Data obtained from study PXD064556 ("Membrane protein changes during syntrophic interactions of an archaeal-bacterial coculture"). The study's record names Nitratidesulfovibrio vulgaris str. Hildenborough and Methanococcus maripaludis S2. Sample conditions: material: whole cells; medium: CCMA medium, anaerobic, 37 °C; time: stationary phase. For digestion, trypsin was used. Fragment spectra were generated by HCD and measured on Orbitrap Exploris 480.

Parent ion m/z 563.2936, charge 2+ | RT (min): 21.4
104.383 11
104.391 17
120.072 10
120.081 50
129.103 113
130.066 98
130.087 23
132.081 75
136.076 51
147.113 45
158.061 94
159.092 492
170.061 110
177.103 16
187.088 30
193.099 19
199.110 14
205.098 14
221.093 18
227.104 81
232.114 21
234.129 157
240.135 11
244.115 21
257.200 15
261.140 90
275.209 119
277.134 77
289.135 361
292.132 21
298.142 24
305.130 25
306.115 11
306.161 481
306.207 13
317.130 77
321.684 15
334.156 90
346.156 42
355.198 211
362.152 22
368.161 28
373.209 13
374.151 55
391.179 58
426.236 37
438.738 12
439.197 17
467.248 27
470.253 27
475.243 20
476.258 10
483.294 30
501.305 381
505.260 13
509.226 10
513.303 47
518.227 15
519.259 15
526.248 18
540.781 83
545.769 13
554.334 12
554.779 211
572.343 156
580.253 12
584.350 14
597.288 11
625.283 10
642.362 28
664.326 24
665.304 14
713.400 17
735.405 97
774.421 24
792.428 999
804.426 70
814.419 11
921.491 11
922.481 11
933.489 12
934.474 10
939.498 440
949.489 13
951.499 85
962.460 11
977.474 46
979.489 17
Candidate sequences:
1) WFGYAPEKK, probability 0.99
Chemical formula: C56H76N12O13 | Calculated mass: 1124.5655 Da | Intensity explained: 68% | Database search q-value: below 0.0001 | Species: Nitratidesulfovibrio vulgaris | Precursor neutral mass: 1124.573 Da | Order not fixed by the main ion series: P6-E7
Fragment ions:
120.08 → imm(F)
129.10 → y(1)-H2O
130.09 → y(1)-NH3
136.08 → imm(Y)
147.11 → y(1)
159.09 → imm(W)
177.10 → int(FG-CO)
193.10 → int(GY-CO)
199.11 → int(PE-CO)
205.10 → int(FG)
221.09 → int(GY)
227.10 → int(PE)
257.20 → y(2)-H2O
275.21 → y(2)
292.13 → int(GYA)
298.14 → int(APE)
306.16 → a(2)
334.16 → b(2)
355.20 → int(PEK)
368.16 → int(FGY)
391.18 → b(3)
426.24 → int(APEK)
439.20 → int(FGYA)
470.25 → y(8)++
483.29 → y(4)-H2O
501.31 → y(4)
554.33 → y(5)-H2O
554.78 → precursor-NH3++
572.34 → y(5)
597.29 → a(5)
625.28 → b(5)
735.41 → y(6)
774.42 → y(7)-H2O
792.43 → y(7)
921.49 → y(8)-H2O
939.50 → y(8)